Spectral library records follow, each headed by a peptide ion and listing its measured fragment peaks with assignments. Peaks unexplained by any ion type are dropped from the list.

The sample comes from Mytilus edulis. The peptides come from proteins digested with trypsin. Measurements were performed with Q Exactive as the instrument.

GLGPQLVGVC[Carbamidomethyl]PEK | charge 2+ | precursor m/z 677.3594
101.071|454 [imm Q]
127.086|171 [internal-GP-CO]
129.102|389 [y1-H2O]
130.086|121 [y1-NH3]
133.042|151 [imm C(cam)]
143.117|316 [a2]
147.112|255 [y1]
155.081|163 [internal-GP]
171.112|173 [b2]
198.123|58 [internal-PQ-CO]
199.107|104 [internal-PE-CO]
200.138|60 [a3]
226.117|500 [internal-PQ]
227.101|166 [internal-PE]
228.134|69 [b3]
258.143|75 [y2-H2O]
270.179|60 [internal-LVG]
276.154|93 [y2]
283.139|295 [internal-GPQ]
317.126|85 [internal-GVC[Carbamidomethyl]]
339.201|162 [internal-PQL]
355.196|93 [y3-H2O]
373.206|999 [y3]
387.131|135 [internal-C[Carbamidomethyl]PE]
396.223|158 [internal-LGPQ]
436.217|95 [b5-NH3]
495.289|81 [internal-PQLVG]
515.227|106 [y4-H2O]
533.236|539 [y4]
555.283|63 [y10-NH3^2+]
563.798|105 [y10^2+]
564.297|109 [y10^2+ isotope]
632.304|93 [y5]
689.325|914 [y6]
788.393|777 [y7]
901.478|499 [y8]
1012.515|128 [y9-NH3]
1029.532|119 [y9]
1183.612|98 [y11]
Confidence: very strong, 99%

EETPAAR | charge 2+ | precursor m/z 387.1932
70.066|355 [imm P]
74.061|495 [imm T]
84.045|292 [imm E-H2O]
102.055|166 [a1]
141.102|48 [internal-PA-CO]
157.108|13 [y1-H2O]
158.092|46 [y1-NH3]
169.097|54 [internal-PA]
175.119|248 [y1]
207.627|662 [y4^2+]
229.129|42 [y2-NH3]
231.098|198 [a2]
240.134|37 [internal-PAA]
241.082|152 [b2-H2O]
246.156|147 [y2]
249.145|18 [y5-H2O^2+]
258.150|46 [y5^2+]
259.092|87 [b2]
300.166|33 [y3-NH3]
317.193|384 [y3]
342.130|68 [b3-H2O]
396.235|15 [y4-H2O]
397.218|80 [y4-NH3]
414.246|999 [y4]
497.284|19 [y5-H2O]
515.294|260 [y5]
644.337|22 [y6]
Confidence: very strong, 99%

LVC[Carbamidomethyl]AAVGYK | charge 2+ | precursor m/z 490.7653
72.081|233 [imm V]
84.081|240 [imm K-NH3]
86.097|999 [imm L/I]
129.102|218 [y1-H2O]
130.086|131 [y1-NH3]
133.042|48 [imm C(cam)]
136.075|260 [imm Y]
143.117|23 [internal-AV-CO]
147.112|186 [y1]
171.112|26 [internal-AV]
185.164|203 [a2]
213.158|37 [b2]
232.074|27 [internal-C[Carbamidomethyl]A]
303.112|65 [internal-C[Carbamidomethyl]AA]
367.196|66 [y3]
466.266|47 [y4]
537.302|24 [y5]
608.336|41 [y6]
768.368|112 [y7]
867.433|26 [y8]
Confidence: very strong, 99%